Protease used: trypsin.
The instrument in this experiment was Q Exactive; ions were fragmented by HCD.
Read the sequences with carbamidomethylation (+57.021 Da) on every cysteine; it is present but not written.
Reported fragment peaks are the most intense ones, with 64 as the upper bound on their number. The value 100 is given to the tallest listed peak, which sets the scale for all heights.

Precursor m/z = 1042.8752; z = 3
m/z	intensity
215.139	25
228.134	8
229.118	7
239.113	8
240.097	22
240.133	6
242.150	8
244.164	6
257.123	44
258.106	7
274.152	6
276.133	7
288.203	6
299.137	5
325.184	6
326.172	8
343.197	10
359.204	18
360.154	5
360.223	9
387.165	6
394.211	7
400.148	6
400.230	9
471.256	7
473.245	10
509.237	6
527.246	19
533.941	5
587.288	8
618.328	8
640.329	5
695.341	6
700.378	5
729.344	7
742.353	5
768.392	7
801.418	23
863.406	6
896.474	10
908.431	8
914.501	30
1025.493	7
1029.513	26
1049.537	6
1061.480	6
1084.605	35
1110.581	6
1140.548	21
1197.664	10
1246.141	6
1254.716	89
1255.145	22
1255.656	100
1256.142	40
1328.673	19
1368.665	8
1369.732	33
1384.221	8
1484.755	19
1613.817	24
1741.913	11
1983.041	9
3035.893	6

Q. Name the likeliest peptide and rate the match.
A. {"TLQQFPGGSIDLQKEDN[+0.9840]GIGILTLNNPSR": "99%"}

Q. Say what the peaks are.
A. 1254.716 (y12); 257.123 (int. QQ); 1084.605 (y10); 1369.732 (y13); 914.501 (y8); 215.139 (b2); 1613.817 (y15); 801.418 (y7); 1255.145 (y24++); 527.246 (int. PGGSID); 1484.755 (y14); 1328.673 (y25++); 359.204 (y3); 1741.913 (y16); 343.197 (b3); 473.245 (y4); 1983.041 (y18); 1368.665 (b13-NH3); 326.172 (b3-NH3); 587.288 (y5); 618.328 (b5); 242.150 (int. LQ); 228.134 (int. LN); 229.118 (int. ID); 471.256 (b4); 276.133 (int. QF); 1246.141 (y24-H2O++); 325.184 (b3-H2O); 1049.537 (y19++); 700.378 (y6); 299.137 (int. NPS)

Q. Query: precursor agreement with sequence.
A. The computed m/z is 1042.8737; the error is therefore +1.4 ppm.